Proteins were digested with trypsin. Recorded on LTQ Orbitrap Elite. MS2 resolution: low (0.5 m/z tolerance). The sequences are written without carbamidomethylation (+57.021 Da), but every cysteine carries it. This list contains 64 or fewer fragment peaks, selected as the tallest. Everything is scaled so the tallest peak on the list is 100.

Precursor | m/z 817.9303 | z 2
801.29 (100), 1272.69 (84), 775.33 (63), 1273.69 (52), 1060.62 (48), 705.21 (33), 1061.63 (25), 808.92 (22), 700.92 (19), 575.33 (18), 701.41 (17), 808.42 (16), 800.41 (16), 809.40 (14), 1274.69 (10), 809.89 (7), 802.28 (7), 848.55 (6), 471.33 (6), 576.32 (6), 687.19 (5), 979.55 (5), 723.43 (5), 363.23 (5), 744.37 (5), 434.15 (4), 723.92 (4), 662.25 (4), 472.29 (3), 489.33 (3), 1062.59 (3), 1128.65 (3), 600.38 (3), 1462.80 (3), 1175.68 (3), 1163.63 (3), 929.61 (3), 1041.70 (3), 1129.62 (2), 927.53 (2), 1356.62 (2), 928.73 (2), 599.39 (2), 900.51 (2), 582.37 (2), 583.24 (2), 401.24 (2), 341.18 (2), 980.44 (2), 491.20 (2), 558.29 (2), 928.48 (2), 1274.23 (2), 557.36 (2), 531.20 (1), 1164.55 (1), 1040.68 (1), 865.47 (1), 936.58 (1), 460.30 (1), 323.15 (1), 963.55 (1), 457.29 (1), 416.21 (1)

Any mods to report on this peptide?
None.

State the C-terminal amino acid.
Residue: arginine (R).

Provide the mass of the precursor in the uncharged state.
1633.846 Da, i.e. (m/z − 1.00728) × 2.

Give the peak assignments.
- 489.33: y5
- 848.55: y8 +LFV
- 1060.62: y10 +PD
- 1175.68: y11 +D
- 1272.69: y12 +P
- 700.92: y13^2 +K
- 363.23: b3 +YAK
- 460.30: b4 +P
- 575.33: b5 +D
- 900.51: b8 +PDL
- 471.33: y5-H2O
- 558.29: b5-NH3
- 1128.65: b10-H2O
- 808.92: parent-H2O^2
- 576.32: b5 isotope
- 1061.63: y10 isotope
- 1273.69: y12 isotope

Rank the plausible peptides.
* YAKPDPDLFVTAAAR 99%

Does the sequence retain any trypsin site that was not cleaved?
None were missed.

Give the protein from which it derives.
HAD family hydrolase (BAE27_00630, A0A1E7YR52), residues 142 to 156; number of other genes with the same peptide: 1.